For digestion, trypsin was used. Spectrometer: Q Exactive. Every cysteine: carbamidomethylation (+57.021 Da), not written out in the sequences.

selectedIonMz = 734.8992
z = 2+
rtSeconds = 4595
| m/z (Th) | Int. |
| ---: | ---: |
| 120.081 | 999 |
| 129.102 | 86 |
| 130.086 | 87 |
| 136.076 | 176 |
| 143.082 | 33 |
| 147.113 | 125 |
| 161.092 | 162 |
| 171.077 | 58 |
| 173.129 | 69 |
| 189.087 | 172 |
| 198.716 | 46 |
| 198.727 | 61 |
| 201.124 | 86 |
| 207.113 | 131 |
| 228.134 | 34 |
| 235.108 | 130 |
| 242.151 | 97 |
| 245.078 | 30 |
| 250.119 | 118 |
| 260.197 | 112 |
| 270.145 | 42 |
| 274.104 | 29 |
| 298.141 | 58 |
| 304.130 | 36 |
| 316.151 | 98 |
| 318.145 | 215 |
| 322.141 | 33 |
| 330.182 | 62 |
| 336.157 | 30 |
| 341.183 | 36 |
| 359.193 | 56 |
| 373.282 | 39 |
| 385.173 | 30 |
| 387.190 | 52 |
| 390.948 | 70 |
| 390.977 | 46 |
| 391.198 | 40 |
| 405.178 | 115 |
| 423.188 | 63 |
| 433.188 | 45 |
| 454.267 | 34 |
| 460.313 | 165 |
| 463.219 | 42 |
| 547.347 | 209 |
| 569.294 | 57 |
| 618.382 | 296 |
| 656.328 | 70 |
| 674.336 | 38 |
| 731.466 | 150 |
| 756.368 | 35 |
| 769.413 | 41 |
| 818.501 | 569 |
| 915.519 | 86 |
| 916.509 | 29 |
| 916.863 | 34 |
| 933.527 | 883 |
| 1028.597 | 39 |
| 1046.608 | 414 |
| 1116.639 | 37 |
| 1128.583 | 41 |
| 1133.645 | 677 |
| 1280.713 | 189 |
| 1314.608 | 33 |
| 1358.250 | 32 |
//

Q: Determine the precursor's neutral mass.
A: Neutral mass = 2 × (m/z − 1.00728) = 1467.784 Da.

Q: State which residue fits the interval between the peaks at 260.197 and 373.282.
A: Peak-to-peak difference 113.085; matches leucine or isoleucine (L/I), residue mass 113.084.

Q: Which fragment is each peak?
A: 120.081 -> imm(F), 933.527 -> y9, 1133.645 -> y11, 818.501 -> y8, 1046.608 -> y10, 618.382 -> y6, 318.145 -> b3-H2O, 547.347 -> y5, 1280.713 -> y12, 189.087 -> b2, 460.313 -> y4, 161.092 -> a2, 731.466 -> y7, 207.113 -> internal SF-CO, 235.108 -> internal SF, 147.113 -> y1, 405.178 -> b4-H2O, 260.197 -> y2, 316.151 -> internal SLD, 130.086 -> y1-NH3, 129.102 -> y1-H2O, 201.124 -> internal SL, 915.519 -> y9-H2O, 173.129 -> internal SL-CO, 423.188 -> b4, 298.141 -> internal SLD-H2O, 171.077 -> b2-H2O, 359.193 -> internal SLAS, 387.190 -> internal DSLA, 463.219 -> internal FSLD, 373.282 -> y3, 1028.597 -> y10-H2O, 304.130 -> internal SFS-H2O, 322.141 -> internal SFS, 336.157 -> b3, 916.509 -> y9-NH3

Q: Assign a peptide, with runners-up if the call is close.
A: TSFSLDSLASSLLK (firm, 99%)

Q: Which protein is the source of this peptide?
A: DNA polymerase I (polA, A0A0B7H286, Treponema phagedenis), residues 474 to 487.